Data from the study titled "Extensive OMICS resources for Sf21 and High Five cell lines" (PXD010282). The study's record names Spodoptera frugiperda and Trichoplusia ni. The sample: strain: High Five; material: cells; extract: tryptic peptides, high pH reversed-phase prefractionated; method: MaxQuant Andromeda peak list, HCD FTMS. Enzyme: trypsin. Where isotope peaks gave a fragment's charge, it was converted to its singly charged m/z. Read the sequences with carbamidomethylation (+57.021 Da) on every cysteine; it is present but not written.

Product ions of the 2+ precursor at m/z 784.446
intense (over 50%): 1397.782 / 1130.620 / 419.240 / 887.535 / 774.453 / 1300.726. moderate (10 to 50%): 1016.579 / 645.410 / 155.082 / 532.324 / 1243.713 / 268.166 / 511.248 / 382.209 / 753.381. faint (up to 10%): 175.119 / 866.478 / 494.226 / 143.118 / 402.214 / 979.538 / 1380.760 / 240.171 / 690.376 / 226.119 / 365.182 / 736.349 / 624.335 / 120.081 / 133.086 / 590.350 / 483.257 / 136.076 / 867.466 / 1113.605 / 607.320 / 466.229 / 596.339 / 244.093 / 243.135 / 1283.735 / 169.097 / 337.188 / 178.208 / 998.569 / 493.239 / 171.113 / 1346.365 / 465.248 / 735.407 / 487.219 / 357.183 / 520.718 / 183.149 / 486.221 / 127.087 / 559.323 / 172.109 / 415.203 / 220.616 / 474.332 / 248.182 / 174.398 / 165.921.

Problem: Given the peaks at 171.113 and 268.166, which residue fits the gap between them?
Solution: Observed difference: 97.053. Matching residue: proline (P). Residue mass: 97.053.

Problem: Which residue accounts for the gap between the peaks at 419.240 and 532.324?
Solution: Observed difference: 113.084. Matching residue: leucine or isoleucine (L/I). Residue mass: 113.084.

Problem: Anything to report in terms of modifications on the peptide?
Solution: Nope.

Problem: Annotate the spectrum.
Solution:
- 175.119: y(1)
- 419.240: y(3)
- 532.324: y(4)
- 645.410: y(5)
- 774.453: y(6)
- 887.535: y(7)
- 1016.579: y(8)
- 1130.620: y(9)
- 1243.713: y(10)
- 1300.726: y(11)
- 1397.782: y(12)
- 171.113: b(2)
- 268.166: b(3)
- 402.214: y(3)-NH3
- 998.569: y(8)-H2O
- 1113.605: y(9)-NH3
- 1380.760: y(12)-NH3
- 143.118: a(2)
- 240.171: a(3)
- 127.087: internal-PG-CO
- 155.082: internal-PG
- 169.097: internal-AP
- 226.119: internal-APG
- 243.135: internal-EL
- 244.093: internal-NE
- 382.209: internal-PGLN
- 486.221: internal-NELE
- 511.248: internal-PGLNE
- 624.335: internal-PGLNEL
- 120.081: imm F

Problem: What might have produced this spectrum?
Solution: VAPGLNELEIIPFR
Match probability: 99%
Other candidates: n/a

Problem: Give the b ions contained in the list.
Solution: b2 and b3.